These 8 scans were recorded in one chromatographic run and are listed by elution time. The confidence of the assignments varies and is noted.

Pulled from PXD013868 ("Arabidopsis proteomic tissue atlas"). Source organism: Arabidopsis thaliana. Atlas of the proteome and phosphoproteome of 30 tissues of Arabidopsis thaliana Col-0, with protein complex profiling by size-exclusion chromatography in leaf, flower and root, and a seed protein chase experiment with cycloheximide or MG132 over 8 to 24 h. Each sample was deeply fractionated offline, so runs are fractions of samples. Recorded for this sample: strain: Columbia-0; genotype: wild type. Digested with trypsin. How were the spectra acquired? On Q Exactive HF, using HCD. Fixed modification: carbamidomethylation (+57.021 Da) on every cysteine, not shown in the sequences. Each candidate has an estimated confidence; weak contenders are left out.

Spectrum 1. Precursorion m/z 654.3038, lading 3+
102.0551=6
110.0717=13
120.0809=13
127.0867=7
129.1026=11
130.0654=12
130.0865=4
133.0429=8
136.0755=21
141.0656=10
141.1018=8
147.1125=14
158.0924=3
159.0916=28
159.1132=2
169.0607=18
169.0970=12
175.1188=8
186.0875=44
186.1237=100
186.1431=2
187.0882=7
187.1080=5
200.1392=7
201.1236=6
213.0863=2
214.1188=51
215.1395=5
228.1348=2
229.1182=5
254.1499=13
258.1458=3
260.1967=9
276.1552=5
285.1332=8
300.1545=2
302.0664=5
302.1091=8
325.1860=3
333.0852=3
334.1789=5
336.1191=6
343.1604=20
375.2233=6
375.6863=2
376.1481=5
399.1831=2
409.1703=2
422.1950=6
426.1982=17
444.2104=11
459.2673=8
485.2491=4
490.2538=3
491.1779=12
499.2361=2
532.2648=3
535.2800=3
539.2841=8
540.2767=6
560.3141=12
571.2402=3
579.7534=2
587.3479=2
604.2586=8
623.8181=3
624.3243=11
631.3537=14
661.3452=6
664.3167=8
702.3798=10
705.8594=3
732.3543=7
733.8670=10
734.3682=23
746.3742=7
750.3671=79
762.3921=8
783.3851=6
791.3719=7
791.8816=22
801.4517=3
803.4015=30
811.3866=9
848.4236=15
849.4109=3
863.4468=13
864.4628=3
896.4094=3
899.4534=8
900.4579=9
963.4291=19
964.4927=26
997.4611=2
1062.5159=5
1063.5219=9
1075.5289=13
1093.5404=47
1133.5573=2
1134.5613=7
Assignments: 175.1188 y1 +R | 459.2673 y4 +NVA | 560.3141 y5 +T | 631.3537 y6 +A | 746.3742 y7 +D | 803.4015 y8 +G | 963.4291 y9 +C | 285.1332 b2 +FH | 422.1950 b3 +H | 535.2800 b4 +I | 664.3167 b5 +E | 811.3866 b6 +F | 997.4611 b7 +W | 499.2361 b7++ | 158.0924 y1-NH3 | 102.0551 E immonium | 110.0717 H immonium | 120.0809 F immonium | 133.0429 C(cam) immonium | 159.0916 W immonium
Possible identities:
#1 FHHIEFWCGDATNVAR picked at isotope +1 (prob. 99%)
Molecular formula: C88H122N26O24S; Order not fixed by the main ion series: F1-H2, N13-A15

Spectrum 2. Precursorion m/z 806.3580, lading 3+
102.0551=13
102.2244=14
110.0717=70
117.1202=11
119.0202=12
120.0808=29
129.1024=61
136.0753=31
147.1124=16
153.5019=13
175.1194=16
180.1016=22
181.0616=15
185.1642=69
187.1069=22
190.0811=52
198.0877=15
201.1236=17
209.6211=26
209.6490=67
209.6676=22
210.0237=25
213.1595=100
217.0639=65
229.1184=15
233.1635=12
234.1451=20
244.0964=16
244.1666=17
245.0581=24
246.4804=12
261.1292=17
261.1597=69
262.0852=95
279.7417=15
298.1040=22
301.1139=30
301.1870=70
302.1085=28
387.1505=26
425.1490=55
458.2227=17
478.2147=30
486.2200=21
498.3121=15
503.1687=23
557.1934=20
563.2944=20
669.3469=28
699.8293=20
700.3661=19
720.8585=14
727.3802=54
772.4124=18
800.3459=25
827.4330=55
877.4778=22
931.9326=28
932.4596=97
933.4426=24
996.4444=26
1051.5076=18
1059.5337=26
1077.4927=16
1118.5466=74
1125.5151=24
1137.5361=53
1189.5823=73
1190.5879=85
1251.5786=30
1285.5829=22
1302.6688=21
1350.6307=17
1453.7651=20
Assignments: 147.1124 y1 +K | 244.1666 y2 +P | 301.1870 y3 +G | 772.4124 y7 | 932.4596 y8 +C | 1118.5466 y10 +SV | 1189.5823 y11 +A | 1302.6688 y12 +I | 1077.4927 y18++ | 262.0852 b2 +M[Oxidation]N | 425.1490 b3 +Y | 557.1934 b8++ | 129.1024 y1-H2O | 458.2227 y8-NH3++ | 1125.5151 y19-H2O++ | 198.0877 b2-CH4SO | 245.0581 b2-NH3 | 102.0551 E immonium | 110.0717 H immonium | 120.0808 F immonium | 136.0753 Y immonium | 1190.5879 y11 isotope
Possible identities:
#1 M[Oxidation]NYEDFCHIASVCTEQIGPK picked at isotope +2 (prob. 99%)
Molecular formula: C102H155N27O35S3; Order not fixed by the main ion series: M1-N2, E4-H8, S11-V12, T14-I17

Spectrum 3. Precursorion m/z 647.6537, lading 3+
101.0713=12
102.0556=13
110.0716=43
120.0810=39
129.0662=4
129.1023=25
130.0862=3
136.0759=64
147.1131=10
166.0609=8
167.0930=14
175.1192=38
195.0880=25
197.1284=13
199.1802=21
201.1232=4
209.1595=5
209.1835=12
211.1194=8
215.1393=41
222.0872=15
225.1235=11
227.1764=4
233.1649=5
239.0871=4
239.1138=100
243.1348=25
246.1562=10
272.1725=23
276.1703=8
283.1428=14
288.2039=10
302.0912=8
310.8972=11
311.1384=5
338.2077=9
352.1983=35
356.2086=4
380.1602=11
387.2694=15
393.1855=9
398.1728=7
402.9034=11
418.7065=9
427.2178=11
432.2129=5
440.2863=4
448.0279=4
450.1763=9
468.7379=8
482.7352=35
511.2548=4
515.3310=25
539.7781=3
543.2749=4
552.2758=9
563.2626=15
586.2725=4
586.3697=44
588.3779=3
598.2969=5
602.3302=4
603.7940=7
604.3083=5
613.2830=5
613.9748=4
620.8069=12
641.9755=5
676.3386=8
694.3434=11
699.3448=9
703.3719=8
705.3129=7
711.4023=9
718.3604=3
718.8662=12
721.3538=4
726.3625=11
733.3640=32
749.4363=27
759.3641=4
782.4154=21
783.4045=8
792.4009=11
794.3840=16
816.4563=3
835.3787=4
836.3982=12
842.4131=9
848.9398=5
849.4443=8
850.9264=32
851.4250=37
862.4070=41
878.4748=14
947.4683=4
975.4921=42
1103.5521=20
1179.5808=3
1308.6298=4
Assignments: 175.1192 y1 +R | 450.1763 y3 +CD | 563.2626 y4 +I | 676.3386 y5 +L | 733.3640 y6 +G | 862.4070 y7 +E | 975.4921 y8 +I | 1103.5521 y9 +Q | 620.8069 y10++ +H | 694.3434 y11++ +F | 794.3840 y13++ +AE | 850.9264 y14++ +L | 239.1138 b2 +TH | 352.1983 b3 +L | 552.2758 b5 +AE | 699.3448 b6 +F | 836.3982 b7 +H | 418.7065 b7++ | 482.7352 b8++ +Q | 603.7940 b10++ +IE | 543.2749 y9-H2O++ | 842.4131 y14-NH3++ | 211.1194 a2 | 199.1802 internal-LI-CO | 215.1393 internal-IE-CO | 225.1235 internal-IE-H2O | 227.1764 internal-LI | 243.1348 internal-IE | 101.0713 Q immonium | 102.0556 E immonium | 110.0716 H immonium | 120.0810 F immonium | 851.4250 y14++ isotope
Possible identities:
#1 THLAEFHQIEGLICDR picked at isotope +2 (prob. 99%)
Molecular formula: C84H131N25O26S; Protein match: Phenylalanine--tRNA ligase alpha subunit, cytoplasmic (At4g39280, Q9T034); Position in protein: 353-368; Order not fixed by the main ion series: T1-H2, A4-E5, C14-D15

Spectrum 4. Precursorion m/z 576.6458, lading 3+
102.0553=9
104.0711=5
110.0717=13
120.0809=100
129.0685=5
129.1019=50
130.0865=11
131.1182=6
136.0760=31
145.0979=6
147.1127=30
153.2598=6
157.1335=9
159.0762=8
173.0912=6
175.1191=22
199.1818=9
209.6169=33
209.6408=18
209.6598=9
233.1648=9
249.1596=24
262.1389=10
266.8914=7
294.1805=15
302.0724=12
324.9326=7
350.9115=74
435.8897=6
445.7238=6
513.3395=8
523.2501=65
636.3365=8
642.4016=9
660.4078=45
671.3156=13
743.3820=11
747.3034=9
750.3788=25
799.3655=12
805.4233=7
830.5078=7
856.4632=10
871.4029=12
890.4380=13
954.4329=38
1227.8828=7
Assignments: 147.1127 y1 +K | 262.1389 y2 +D | 523.2501 y5 +GGF | 636.3365 y6 +L | 750.3788 y7 +N | 954.4329 y9 +GM[Oxidation] | 513.3395 b5 | 660.4078 b6 +F | 830.5078 b8 +IG | 129.1019 y1-H2O | 130.0865 y1-NH3 | 890.4380 y9-CH4SO | 642.4016 b6-H2O | 145.0979 internal-AT-CO | 173.0912 internal-AT | 120.0809 F immonium
Possible identities:
#1 KVLATFIGM[Oxidation]NLGGFDK picked at isotope +1 (prob. 99%)
Molecular formula: C79H127N19O22S; Order not fixed by the main ion series: K1-T5, G12-F14

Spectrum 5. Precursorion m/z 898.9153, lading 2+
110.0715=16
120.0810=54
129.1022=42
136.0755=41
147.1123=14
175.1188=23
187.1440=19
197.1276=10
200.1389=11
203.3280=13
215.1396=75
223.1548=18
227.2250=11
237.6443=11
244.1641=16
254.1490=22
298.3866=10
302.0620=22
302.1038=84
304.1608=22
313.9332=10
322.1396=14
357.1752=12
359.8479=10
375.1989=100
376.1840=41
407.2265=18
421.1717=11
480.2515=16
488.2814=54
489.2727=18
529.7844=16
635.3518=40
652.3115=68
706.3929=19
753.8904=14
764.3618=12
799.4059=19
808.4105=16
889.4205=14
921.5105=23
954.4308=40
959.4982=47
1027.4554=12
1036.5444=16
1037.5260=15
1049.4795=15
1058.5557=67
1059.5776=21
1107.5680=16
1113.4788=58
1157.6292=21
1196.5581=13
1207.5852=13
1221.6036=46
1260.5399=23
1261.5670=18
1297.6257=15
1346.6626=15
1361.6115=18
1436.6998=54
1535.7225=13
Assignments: 147.1123 y1 +K | 376.1840 y3 +ND | 489.2727 y4 +L | 764.3618 y6 +QM[Oxidation] | 1113.4788 y9 +SFD | 1260.5399 y10 +F | 1361.6115 y11 +T | 215.1396 b2 +IT | 129.1022 y1-H2O | 1196.5581 y10-CH4SO | 197.1276 b2-H2O | 254.1490 b3-H2O | 187.1440 a2 | 244.1641 a3 | 889.4205 precursor-H2O++ | 322.1396 internal-TGY | 120.0810 F immonium | 136.0755 Y immonium
Possible identities:
#1 ITGYTFSFDQM[Oxidation]LNDK picked at isotope +1 (prob. 99%)
Molecular formula: C80H118N18O27S; Order not fixed by the main ion series: I1-T2, G3-Y4, S7-D9, Q10-M11, N13-D14

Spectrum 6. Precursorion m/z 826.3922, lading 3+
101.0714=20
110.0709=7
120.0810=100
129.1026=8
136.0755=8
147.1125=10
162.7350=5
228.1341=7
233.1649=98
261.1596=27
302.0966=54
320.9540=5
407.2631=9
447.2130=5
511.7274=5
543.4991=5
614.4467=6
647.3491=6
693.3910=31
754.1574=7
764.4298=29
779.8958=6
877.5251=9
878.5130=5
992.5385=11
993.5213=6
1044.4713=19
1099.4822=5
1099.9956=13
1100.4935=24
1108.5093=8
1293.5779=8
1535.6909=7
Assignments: 147.1125 y1 +K | 407.2631 y3 +LF | 693.3910 y6 +SAQ | 764.4298 y7 +A | 992.5385 y9 +DL | 1044.4713 y18++ | 1108.5093 y19++ +Q | 261.1596 b2 +FL | 129.1026 y1-H2O | 1099.9956 y19-NH3++ | 233.1649 a2 | 101.0714 Q immonium | 110.0709 H immonium | 120.0810 F immonium | 1100.4935 y19-NH3++ isotope
Possible identities:
#1 FLQSDSTHCFNFDLASAQLFK picked at isotope +1 (prob. 90%)
Molecular formula: C112H162N28O34S; Order not fixed by the main ion series: F1-L2, S4-F12, D13-L14, S16-Q18, L19-F20

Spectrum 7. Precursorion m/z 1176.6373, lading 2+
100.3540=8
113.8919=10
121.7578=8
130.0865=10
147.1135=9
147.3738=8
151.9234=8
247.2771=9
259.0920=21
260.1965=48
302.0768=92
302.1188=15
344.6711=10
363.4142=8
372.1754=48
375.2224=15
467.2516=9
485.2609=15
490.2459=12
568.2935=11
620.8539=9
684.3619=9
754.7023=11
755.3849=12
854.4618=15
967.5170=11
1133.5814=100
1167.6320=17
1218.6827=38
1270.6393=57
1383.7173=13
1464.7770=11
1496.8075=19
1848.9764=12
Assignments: 147.1135 y1 +K | 260.1965 y2 +I | 375.2224 y3 +D | 490.2459 y4 +D | 1133.5814 y10 | 1270.6393 y11 +H | 1383.7173 y12 +L | 1496.8075 y13 +L | 259.0920 b2 +EE | 372.1754 b3 +L | 485.2609 b4 +I | 684.3619 b6 +QA | 755.3849 b7 +A | 854.4618 b8 +V | 130.0865 y1-NH3 | 1848.9764 y17-NH3 | 467.2516 b4-H2O
Possible identities:
#1 EELIQAAVLLHPSFVNVDDIK picked at isotope +2 (prob. 99%)
Molecular formula: C107H172N26O33; Order not fixed by the main ion series: Q5-A6, P12-V17

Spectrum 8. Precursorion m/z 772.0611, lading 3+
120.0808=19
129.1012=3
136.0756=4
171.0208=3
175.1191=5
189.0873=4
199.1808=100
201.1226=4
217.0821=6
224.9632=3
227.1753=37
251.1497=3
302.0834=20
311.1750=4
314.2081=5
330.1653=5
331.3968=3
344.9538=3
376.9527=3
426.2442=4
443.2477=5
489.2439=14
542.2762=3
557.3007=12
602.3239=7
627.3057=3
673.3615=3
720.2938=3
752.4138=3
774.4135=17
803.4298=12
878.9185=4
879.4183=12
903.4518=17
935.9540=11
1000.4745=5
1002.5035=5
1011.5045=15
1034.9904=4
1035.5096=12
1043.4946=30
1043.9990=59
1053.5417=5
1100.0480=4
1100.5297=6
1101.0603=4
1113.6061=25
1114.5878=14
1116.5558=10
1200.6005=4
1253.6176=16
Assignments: 175.1191 y1 +R | 489.2439 y4 +ANE | 602.3239 y5 +L | 673.3615 y6 +A | 774.4135 y7 +T | 903.4518 y8 +E | 1002.5035 y9 +V | 1116.5558 y10 +N | 1253.6176 y11 +H | 627.3057 y11++ | 879.4183 y15++ | 935.9540 y16++ +L | 1000.4745 y17++ +E | 1043.9990 y18++ +S | 1100.5297 y19++ +I | 227.1753 b2 +II | 314.2081 b3 +S | 443.2477 b4 +E | 1034.9904 y18-H2O++ | 1043.4946 b9-NH3 | 199.1808 a2 | 189.0873 internal-SE-CO | 201.1226 internal-IS | 217.0821 internal-SE | 251.1497 internal-IH | 330.1653 internal-ISE
Possible identities:
#1 IISELN[Deamidated]M[Oxidation]EIHNVETALANER picked at isotope +1 (prob. 65%)
#2 IISELNM[Oxidation]EIHNVETALANER picked at isotope +2 (prob. 25%)
Either deamidation, or the instrument picked a heavier isotope.